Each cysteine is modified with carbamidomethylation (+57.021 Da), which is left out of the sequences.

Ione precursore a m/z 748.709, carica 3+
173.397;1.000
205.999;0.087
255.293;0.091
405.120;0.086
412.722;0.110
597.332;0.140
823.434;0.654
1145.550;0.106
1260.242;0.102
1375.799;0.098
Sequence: IIELM[Oxidation]DAVDEYIPEPDRPL, probability 0.60
Labelled peaks:
173.397;1.000 unassigned
205.999;0.087 unassigned
255.293;0.091 unassigned
405.120;0.086 unassigned
412.722;0.110 unassigned
597.332;0.140 y5
823.434;0.654 y7
1145.550;0.106 b10
1260.242;0.102 unassigned
1375.799;0.098 unassigned

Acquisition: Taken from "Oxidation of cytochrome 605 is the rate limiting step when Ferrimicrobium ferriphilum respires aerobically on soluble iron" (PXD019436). This one is from Ferrimicrobium acidiphilum DSM 19497. The sample was digested using trypsin. The instrument was Orbitrap Fusion, and the fragmentation method was HCD.